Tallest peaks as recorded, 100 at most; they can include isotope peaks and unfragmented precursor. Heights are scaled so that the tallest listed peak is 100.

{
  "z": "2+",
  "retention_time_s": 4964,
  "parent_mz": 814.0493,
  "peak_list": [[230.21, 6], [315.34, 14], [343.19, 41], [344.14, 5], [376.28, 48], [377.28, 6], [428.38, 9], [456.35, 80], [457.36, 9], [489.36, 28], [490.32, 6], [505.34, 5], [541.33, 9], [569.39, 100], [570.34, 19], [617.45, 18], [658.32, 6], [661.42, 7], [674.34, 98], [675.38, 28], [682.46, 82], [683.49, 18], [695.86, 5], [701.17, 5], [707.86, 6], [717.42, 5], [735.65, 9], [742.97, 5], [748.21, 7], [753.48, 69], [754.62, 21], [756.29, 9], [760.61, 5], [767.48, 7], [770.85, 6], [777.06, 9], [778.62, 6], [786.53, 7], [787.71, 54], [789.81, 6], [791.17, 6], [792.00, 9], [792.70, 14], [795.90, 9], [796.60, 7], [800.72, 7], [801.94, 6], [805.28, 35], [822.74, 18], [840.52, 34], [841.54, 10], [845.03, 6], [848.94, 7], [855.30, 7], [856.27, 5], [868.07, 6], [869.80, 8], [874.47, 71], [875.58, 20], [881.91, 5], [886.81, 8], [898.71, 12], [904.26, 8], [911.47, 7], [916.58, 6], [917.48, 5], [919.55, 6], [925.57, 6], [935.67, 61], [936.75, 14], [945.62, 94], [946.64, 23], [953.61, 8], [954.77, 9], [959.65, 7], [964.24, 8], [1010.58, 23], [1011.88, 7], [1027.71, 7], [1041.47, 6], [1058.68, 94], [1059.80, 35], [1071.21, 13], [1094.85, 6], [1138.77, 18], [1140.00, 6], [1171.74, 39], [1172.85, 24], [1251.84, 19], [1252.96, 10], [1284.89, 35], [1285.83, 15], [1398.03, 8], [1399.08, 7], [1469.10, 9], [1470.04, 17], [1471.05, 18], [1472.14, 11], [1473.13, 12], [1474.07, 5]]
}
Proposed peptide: [TMT6plex]-LLIIASIGQLK[TMT6plex] [0.99]
Mods: a TMT 6/10/11-plex tag on the N-terminus and a TMT 6/10/11-plex tag on K11; Chemical formula: C71[13C]8H141N15[15N]2O18; Calculated monoisotopic mass: 1626.0850 Da; Error: -0.6 ppm; Share of listed intensity explained: 73%; Backbone bonds with an ion: 10 of 10; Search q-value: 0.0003; Protein: Tubulin-specific chaperone E (TBCE, Q15813); Protein's organism: Homo sapiens
Assignments:
  315.34 a1
  343.19 b1
  376.28 y1
  377.28 y1 13C
  428.38 a2
  456.35 b2
  457.36 b2 13C
  489.36 y2
  490.32 y2 13C
  541.33 a3
  569.39 b3
  570.34 b3 13C
  617.45 y3
  674.34 y4
  675.38 y4 13C
  682.46 b4
  683.49 b4 13C
  753.48 b5
  754.62 b5 13C
  805.28 p-H2O++
  840.52 b6
  841.54 b6 13C
  874.47 y6
  875.58 y6 13C
  935.67 b7-H2O
  936.75 b7-H2O 13C
  945.62 y7
  946.64 y7 13C
  953.61 b7
  1010.58 b8
  1058.68 y8
  1059.80 y8 13C
  1138.77 b9
  1171.74 y9
  1172.85 y9 13C
  1251.84 b10
  1252.96 b10 13C
  1284.89 y10
  1285.83 y10 13C

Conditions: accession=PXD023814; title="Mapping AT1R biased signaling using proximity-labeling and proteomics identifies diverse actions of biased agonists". The sample was obtained from Homo sapiens. Conditions of this sample: material: cells (streptavidin-enriched proximity-labeled proteins); genotype: doxycycline-inducible AT1R-APEX overexpression; extract: biotin-streptavidin enrichment; method: TMT multiplexed labeling, Orbitrap. The peptides result from digestion with trypsin. Fragmentation technique: CID. Fragments were measured at unit resolution, so match them within 0.5 m/z.